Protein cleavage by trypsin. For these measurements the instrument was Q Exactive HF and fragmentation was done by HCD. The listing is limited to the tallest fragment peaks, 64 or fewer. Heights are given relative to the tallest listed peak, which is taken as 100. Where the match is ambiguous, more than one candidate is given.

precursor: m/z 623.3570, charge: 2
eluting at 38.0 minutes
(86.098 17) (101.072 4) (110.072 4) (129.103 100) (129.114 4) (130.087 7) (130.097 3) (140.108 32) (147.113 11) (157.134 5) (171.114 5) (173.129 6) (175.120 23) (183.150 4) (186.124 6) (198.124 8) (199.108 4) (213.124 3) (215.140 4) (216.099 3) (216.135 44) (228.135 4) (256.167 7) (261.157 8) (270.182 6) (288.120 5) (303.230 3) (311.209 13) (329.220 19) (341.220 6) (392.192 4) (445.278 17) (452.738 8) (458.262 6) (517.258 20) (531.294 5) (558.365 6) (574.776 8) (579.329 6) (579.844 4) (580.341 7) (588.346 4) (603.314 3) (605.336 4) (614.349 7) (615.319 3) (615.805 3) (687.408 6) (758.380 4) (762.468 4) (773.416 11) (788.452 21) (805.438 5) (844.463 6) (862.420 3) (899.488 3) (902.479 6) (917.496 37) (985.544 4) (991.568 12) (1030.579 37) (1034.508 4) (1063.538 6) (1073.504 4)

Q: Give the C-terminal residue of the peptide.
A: Lysine [K].

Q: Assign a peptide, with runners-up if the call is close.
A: SKIETEIK(+56.03)NK
Match probability: 90%

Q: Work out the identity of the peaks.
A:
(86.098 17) [immonium L/I] (101.072 4) [?] (110.072 4) [?] (129.103 100) [y1-H2O] (129.114 4) [?] (130.087 7) [y1-NH3] (130.097 3) [?] (140.108 32) [?] (147.113 11) [y1] (157.134 5) [?] (171.114 5) [?] (173.129 6) [?] (175.120 23) [?] (183.150 4) [?] (186.124 6) [?] (198.124 8) [b2-H2O] (199.108 4) [b2-NH3] (213.124 3) [?] (215.140 4) [?] (216.099 3) [?] (216.135 44) [b2] (228.135 4) [?] (256.167 7) [?] (261.157 8) [y2] (270.182 6) [?] (288.120 5) [?] (303.230 3) [?] (311.209 13) [b3-H2O] (329.220 19) [b3] (341.220 6) [?] (392.192 4) [?] (445.278 17) [y3] (452.738 8) [?] (458.262 6) [b4] (517.258 20) [?] (531.294 5) [?] (558.365 6) [y4] (574.776 8) [?] (579.329 6) [?] (579.844 4) [y9++] (580.341 7) [?] (588.346 4) [?] (603.314 3) [?] (605.336 4) [?] (614.349 7) [precursor-H2O++] (615.319 3) [?] (615.805 3) [?] (687.408 6) [y5] (758.380 4) [?] (762.468 4) [?] (773.416 11) [?] (788.452 21) [y6] (805.438 5) [?] (844.463 6) [?] (862.420 3) [?] (899.488 3) [y7-H2O] (902.479 6) [?] (917.496 37) [y7] (985.544 4) [?] (991.568 12) [?] (1030.579 37) [y8] (1034.508 4) [?] (1063.538 6) [?] (1073.504 4) [?]

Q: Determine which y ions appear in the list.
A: y1, y2, y3, y4, y5, y6, y7, y8 and y9.

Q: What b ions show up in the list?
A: b2, b3 and b4.